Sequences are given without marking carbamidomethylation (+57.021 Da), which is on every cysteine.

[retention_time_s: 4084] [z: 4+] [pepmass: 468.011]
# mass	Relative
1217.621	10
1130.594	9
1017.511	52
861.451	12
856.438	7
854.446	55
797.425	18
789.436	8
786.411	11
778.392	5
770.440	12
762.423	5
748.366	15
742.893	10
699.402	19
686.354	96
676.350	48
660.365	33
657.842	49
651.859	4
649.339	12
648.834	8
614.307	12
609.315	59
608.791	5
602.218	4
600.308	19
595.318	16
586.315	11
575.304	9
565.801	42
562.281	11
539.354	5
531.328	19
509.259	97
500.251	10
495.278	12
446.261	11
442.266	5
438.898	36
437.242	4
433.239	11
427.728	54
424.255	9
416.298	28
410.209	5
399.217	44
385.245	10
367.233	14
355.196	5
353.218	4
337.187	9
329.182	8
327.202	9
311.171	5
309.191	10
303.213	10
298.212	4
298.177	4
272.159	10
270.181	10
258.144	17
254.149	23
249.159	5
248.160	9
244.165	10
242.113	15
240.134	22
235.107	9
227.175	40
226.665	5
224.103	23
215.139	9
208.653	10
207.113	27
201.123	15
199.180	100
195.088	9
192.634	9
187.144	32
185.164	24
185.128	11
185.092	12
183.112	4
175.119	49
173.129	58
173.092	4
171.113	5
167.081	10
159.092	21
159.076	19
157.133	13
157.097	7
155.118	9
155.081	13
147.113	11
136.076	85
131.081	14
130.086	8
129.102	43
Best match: IIASIGPSIYGHEDIKR - 0.99
Molecular formula: C84H137N23O25
Matched intensity: 72%
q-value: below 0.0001
Taxon: Nematostella vectensis
Order taken from the database: none
Fragment ions: 131.081: internal AS-CO | 136.076: immonium Y | 155.081: internal GP | 157.097: internal PS-CO | 157.133: internal IA-CO | 159.076: internal AS | 167.081: internal PS-H2O | 171.113: internal IG | 173.129: internal SI-CO | 175.119: y1 | 183.112: internal SI-H2O | 185.092: internal PS | 185.128: internal IA | 195.088: internal GH | 199.180: a2 | 201.123: internal SI | 208.653: y3++ | 224.103: internal GPS-H2O | 227.175: b2 | 240.134: internal SIG-H2O | 242.113: internal GPS | 254.149: internal IAS-H2O | 258.144: internal SIG | 272.159: internal IAS | 298.177: internal PSI | 298.212: b3 | 303.213: y2 | 329.182: internal ASIG | 355.196: internal SIGP | 367.233: b4-H2O | 385.245: b4 | 399.217: y6++ | 416.298: y3 | 427.728: y7++ | 438.898: y11+++ | 500.251: y8-H2O++ | 509.259: y8++ | 531.328: y4 | 565.801: y9++ | 600.308: y10-H2O++ | 609.315: y10++ | 648.834: y11-H2O++ | 649.339: y11-H2O++ M+1 | 657.842: y11++ | 660.365: y5 | 686.354: y12++ | 742.893: y13++ | 786.411: y14++ | 797.425: y6 | 854.446: y7 | 1017.511: y8 | 1130.594: y9 | 1217.621: y10

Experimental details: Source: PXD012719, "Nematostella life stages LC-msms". Species sampled: Nematostella vectensis. The enzyme used for digestion was trypsin. MS2 spectra: HCD, acquired on Q Exactive.